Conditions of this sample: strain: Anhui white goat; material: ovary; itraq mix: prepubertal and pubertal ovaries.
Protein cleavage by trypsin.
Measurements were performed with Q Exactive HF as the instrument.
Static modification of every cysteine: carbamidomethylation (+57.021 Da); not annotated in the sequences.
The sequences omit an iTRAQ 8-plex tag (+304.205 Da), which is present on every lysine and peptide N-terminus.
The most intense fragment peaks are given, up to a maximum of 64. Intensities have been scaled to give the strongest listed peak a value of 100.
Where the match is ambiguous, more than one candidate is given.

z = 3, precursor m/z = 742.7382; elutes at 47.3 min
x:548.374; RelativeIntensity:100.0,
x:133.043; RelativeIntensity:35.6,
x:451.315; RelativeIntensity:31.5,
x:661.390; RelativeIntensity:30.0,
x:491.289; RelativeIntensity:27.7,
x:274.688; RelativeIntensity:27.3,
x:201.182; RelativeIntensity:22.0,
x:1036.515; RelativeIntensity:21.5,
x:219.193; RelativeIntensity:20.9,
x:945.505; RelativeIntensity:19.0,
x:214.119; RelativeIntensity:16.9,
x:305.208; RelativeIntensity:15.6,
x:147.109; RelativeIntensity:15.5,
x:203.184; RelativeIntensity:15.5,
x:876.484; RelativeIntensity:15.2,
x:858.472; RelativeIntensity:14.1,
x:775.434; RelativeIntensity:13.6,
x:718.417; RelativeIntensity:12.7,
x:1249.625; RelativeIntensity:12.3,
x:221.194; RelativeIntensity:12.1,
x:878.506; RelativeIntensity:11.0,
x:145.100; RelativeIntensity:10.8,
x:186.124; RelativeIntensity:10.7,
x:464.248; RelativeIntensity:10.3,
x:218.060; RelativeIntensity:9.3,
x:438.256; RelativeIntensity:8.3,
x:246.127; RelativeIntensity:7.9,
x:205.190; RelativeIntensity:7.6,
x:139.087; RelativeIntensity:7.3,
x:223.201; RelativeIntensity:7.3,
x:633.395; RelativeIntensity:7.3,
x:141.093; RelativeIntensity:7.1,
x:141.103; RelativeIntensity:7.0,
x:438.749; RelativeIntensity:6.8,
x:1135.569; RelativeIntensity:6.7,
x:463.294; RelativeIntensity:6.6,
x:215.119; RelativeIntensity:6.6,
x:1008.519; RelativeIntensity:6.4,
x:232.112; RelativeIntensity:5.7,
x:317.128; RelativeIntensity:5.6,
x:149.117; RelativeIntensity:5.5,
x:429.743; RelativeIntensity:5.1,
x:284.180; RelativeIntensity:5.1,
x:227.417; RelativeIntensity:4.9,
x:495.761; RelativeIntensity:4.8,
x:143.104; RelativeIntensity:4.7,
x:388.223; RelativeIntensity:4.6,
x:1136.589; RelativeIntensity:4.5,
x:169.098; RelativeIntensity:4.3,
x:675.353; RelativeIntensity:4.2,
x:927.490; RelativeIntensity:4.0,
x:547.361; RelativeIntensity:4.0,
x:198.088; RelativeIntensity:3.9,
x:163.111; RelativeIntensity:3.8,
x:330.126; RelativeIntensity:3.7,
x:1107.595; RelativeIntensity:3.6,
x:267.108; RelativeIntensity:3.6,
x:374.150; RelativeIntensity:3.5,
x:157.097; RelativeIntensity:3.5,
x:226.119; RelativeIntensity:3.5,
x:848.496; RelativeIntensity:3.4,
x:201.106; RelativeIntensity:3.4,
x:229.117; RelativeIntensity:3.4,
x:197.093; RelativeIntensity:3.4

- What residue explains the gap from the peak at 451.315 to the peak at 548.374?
  The difference is 97.059, which corresponds to proline (P), residue mass 97.053.

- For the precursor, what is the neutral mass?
  From (m/z − 1.00728) × 3 we get 2225.193 Da.

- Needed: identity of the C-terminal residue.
  K, that is, lysine.

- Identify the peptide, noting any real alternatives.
  * WGLGGTCVNVGCIPK (high, 99%)

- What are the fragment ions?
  {"C(cam) immonium": 133.043, "internal VG": 157.097, "internal VN-CO": 186.124, "internal VN": 214.119, "internal GC": 218.060, "y2++": 274.688, "internal VGC": 317.128, "internal CVN": 374.150, "y1+": 451.315, "a1+": 463.294, "b1+": 491.289, "y2+": 548.374, "a3+": 633.395, "b3+": 661.390, "b4+": 718.417, "b5+": 775.434, "b6-H2O+": 858.472, "b6+": 876.484, "y5+": 878.506, "a7+": 1008.519, "b7+": 1036.515, "b8+": 1135.569, "b9+": 1249.625}

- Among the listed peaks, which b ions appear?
  b1, b3, b4, b5, b6, b7, b8 and b9.

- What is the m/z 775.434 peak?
  It is b5+ at m/z 775.434: the first 5 residues (WGLGG), charge 1+.

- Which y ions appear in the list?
  y1, y2 and y5.

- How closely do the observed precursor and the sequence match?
  The theoretical m/z is 742.7376, which gives an error of +0.8 ppm.